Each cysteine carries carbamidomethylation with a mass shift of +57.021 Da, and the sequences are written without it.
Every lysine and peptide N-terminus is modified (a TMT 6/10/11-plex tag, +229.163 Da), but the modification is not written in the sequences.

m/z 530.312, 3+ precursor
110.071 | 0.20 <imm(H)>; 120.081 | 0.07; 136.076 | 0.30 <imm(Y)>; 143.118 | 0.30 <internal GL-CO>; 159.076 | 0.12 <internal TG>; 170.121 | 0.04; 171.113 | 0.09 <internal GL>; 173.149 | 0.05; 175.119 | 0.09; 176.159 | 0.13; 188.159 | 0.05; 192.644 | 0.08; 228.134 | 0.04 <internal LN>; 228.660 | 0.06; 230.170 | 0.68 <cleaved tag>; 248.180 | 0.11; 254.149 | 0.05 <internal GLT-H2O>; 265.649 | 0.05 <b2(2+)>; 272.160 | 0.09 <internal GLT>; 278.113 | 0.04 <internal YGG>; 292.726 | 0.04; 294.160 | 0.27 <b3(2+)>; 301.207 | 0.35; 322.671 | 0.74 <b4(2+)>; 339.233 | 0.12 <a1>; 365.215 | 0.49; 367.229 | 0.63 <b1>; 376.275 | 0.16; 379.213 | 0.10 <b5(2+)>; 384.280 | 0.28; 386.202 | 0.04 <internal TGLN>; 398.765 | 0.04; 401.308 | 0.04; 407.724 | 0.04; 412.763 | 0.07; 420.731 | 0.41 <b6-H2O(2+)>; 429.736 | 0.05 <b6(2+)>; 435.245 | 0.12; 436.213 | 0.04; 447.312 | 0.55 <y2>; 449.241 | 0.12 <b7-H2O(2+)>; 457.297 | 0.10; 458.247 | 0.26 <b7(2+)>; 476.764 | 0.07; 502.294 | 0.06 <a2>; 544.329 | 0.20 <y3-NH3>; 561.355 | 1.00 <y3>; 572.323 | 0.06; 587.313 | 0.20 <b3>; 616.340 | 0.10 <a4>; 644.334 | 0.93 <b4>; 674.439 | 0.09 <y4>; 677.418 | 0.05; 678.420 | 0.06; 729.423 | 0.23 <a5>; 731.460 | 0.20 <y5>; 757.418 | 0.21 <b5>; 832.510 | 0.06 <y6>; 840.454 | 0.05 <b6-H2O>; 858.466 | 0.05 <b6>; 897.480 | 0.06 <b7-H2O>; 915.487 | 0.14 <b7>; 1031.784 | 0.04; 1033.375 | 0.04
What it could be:
1. HYGGLTGLNKA (99%)
Formula: C66[13C]8H119N17[15N]2O19
Monoisotopic mass: 1587.9139 Da
Explained intensity: 76%
Bond coverage: 9 of 10
Specificity: one end was not made by the enzyme
Order not fixed by the main ion series: K10-A11

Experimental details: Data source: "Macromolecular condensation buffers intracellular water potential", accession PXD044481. The sample analysed here came from Mus musculus. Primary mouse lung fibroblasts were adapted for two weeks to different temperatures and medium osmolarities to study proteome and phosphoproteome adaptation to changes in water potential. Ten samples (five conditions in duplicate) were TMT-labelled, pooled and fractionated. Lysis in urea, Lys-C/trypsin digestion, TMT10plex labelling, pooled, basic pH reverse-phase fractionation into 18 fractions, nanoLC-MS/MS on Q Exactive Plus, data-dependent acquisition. Sample details: material: primary lung fibroblasts; tmt channels: control, hypoosmotic, hyperosmotic, low temperature, high temperature (duplicates) mixed in one run. Digestion was done with trypsin. Fragmented using HCD.